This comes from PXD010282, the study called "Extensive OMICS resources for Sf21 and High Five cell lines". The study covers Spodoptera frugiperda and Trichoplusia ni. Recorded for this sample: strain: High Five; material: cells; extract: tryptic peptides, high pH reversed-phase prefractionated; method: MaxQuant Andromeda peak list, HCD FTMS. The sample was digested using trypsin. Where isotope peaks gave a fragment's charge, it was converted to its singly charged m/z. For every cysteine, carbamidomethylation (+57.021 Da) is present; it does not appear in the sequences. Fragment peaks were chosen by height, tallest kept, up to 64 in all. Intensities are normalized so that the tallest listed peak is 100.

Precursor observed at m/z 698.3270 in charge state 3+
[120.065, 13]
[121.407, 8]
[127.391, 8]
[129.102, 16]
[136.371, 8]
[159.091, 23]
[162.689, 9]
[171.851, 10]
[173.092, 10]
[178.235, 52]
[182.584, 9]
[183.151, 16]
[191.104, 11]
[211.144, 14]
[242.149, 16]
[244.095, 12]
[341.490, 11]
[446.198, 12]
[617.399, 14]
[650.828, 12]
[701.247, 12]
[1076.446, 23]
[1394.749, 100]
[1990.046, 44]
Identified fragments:
| m/z | ion |
|---|---|
| 120.07 | y1 |
| 191.10 | y2 |
| 1076.45 | b9 |
| 173.09 | y2-H2O |
| 446.20 | y4-H2O |
| 159.09 | Imm-W |
Top candidate: SKQTEEDEELAQLQSWAT (confidence 60%)